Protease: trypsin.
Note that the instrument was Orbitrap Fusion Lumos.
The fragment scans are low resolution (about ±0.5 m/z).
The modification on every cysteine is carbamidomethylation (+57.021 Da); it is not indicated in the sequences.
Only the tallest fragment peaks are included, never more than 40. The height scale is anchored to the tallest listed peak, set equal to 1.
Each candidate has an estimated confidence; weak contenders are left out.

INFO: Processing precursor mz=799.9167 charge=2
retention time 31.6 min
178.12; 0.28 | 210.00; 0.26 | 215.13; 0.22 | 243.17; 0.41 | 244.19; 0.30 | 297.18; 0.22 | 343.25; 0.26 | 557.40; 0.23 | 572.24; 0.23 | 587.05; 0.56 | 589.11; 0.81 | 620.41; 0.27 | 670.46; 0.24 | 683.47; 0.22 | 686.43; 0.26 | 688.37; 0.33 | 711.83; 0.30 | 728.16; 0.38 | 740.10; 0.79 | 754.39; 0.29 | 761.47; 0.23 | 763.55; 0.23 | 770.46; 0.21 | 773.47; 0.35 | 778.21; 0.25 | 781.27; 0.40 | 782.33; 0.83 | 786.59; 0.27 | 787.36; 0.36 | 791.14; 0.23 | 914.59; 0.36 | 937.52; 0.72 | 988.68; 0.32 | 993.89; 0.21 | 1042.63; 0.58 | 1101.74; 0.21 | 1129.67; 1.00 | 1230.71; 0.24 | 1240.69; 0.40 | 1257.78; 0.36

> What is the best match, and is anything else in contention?
ELVQSGALDVDEVPK
Confidence: confident, 99%

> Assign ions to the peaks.
1129.67 = y11, 1042.63 = y10, 243.17 = b2, 1240.69 = y12-NH3, 914.59 = y8, 1257.78 = y12, 620.41 = y12-H2O^2+, 343.25 = y3, 686.43 = y6, 557.40 = b5, 791.14 = parent-H2O^2+, 215.13 = a2, 770.46 = a8

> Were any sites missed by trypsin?
None were missed.

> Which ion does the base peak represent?
The ion y11 gives the peak at m/z 1129.67; it corresponds to the last 11 residues (SGALDVDEVPK), charge 1+.

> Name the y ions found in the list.
y3, y6, y8, y10, y11 and y12.

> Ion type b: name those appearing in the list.
b2 and b5.